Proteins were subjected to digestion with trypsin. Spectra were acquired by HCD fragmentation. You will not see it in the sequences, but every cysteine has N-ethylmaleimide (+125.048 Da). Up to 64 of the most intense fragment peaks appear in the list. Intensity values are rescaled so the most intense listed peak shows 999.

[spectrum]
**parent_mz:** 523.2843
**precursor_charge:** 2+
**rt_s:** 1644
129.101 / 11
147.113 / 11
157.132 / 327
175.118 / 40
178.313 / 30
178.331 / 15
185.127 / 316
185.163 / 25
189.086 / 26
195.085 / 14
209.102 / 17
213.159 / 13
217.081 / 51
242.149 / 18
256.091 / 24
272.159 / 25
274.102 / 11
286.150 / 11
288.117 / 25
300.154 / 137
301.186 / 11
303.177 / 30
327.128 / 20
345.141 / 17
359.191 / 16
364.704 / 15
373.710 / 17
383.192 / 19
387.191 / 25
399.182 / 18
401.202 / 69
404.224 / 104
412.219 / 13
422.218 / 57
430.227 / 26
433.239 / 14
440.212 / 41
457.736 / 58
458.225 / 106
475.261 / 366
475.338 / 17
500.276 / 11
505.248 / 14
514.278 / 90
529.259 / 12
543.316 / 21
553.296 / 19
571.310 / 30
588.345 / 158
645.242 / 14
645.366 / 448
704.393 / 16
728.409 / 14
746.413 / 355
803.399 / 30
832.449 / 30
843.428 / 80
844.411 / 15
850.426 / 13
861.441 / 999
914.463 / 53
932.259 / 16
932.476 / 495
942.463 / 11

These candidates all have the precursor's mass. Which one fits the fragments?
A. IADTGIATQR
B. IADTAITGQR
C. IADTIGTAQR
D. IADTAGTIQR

A; IADTGIATQR.

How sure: very strong, 99%
Fragment ions: y1+ at 175.118, y2+ at 303.177, y3+ at 404.224, y4+ at 475.261, y5+ at 588.345, y6+ at 645.366, y7+ at 746.413, y7++ at 373.710, y8+ at 861.441, y9+ at 932.476, b2+ at 185.127, b3+ at 300.154, b4+ at 401.202, b5+ at 458.225, b6+ at 571.310, y2-NH3+ at 286.150, y7-H2O+ at 728.409, y7-H2O++ at 364.704, y8-H2O+ at 843.428, y8-NH3+ at 844.411, y8-H2O++ at 422.218, y9-H2O+ at 914.463, y9-H2O++ at 457.736, b4-H2O+ at 383.192, b5-H2O+ at 440.212, b6-H2O+ at 553.296, a2+ at 157.132, a3+ at 272.159, a5+ at 430.227, a6+ at 543.316, precursor-H2O++ at 514.278, int(DT-CO) at 189.086, int(DT) at 217.081, int(GIA) at 242.149, int(DTG-H2O) at 256.091, int(DTG) at 274.102, int(ADT) at 288.117, int(ADTG) at 345.141